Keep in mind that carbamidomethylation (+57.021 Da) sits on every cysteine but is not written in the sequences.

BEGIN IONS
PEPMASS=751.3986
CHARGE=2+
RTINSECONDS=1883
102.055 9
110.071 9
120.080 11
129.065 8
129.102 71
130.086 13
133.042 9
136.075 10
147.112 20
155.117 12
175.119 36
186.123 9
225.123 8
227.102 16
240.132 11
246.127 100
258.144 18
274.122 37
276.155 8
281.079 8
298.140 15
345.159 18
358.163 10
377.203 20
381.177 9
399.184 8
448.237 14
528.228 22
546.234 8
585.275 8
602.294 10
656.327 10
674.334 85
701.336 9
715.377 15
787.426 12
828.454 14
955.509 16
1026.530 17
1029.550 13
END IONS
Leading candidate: CIAKELIPEATEK
Posterior probability: 0.99
Modifications: only the fixed ones | Mass error: -2.1 ppm | Residues the ladder does not order: C1-I2, P8-E9
Peak identities:
ion	m/z
y1	147.112
y2	276.155
y3	377.203
y4	448.237
y6	674.334
y7	787.426
y9	1029.550
b2	274.122
b3	345.159
b5	602.294
b6	715.377
b7	828.454
y1-18	129.102
y1-17	130.086
y2-18	258.144
y6-18	656.327
b5-17	585.275
a1	133.042
a2	246.127
int PE	227.102
int PEA	298.140
int PEAT	399.184
int PEATE	528.228
Imm-E	102.055

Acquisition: Conditions of this sample: run type: standard. Acquired with HCD fragmentation. Origin: chemical peptide synthesis.